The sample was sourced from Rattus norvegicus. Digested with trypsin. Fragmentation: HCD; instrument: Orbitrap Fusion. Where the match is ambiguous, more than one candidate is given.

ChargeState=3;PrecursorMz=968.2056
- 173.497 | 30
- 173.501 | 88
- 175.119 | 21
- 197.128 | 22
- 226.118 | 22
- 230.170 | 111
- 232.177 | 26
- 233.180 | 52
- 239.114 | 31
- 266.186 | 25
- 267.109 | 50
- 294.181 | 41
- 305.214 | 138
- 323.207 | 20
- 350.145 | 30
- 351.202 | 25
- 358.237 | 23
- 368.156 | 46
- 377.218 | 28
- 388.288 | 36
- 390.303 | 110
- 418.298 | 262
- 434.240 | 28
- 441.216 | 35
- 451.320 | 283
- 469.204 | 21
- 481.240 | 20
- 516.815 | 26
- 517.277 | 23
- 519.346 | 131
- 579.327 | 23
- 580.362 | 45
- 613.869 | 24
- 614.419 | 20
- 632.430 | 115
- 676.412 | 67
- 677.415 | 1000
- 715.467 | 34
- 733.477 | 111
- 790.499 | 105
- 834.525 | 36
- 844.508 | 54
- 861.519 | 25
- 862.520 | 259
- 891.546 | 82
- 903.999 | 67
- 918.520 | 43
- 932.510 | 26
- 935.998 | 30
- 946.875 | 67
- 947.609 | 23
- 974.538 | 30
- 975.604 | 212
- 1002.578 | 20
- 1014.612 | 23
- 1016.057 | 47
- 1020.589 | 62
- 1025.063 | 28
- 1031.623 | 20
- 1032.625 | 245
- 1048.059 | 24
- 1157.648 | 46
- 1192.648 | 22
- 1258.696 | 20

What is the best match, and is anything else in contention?
(tmtpro)-ITLTEIGPPVM(ox)TATHETIPEK(tmtpro)
Confidence: 0.99
Could also be: none found

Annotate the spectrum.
{"y1": 451.320, "y2": 580.362, "y3": 677.415, "y4": 790.499, "y5": 891.546, "y6": 1020.589, "y7": 1157.648, "y7++": 579.327, "y8": 1258.696, "y14++": 935.998, "y19++": 1192.648, "b1": 418.298, "b2": 519.346, "b3": 632.430, "b4": 733.477, "b5": 862.520, "b6": 975.604, "b7": 1032.625, "y6-H2O": 1002.578, "y14-CH4SO++": 903.999, "b3-H2O": 614.419, "b4-H2O": 715.467, "b5-H2O": 844.508, "b7-H2O": 1014.612, "b17-H2O++": 1048.059, "a1": 390.303, "a5": 834.525, "a6": 947.609, "precursor-CH4SO+++": 946.875, "internal PV": 197.128, "internal TH": 239.114, "internal HE": 267.109, "internal PPV": 294.181, "internal THE-H2O": 350.145, "internal GPPV": 351.202, "internal THE": 368.156, "internal PPVM(ox)": 441.216, "internal THET": 469.204, "internal HETI": 481.240, "tag ion": 305.214}

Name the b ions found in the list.
b1, b2, b3, b4, b5, b6 and b7.

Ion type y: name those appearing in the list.
y1, y2, y3, y4, y5, y6, y7, y8, y14 and y19.

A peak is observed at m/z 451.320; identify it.
The peak at m/z 451.320 comes from y1, that is, the last residue (K), charge 1+.

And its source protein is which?
Reticulon-1 (Rtn1, Q64548), residues 281 to 301.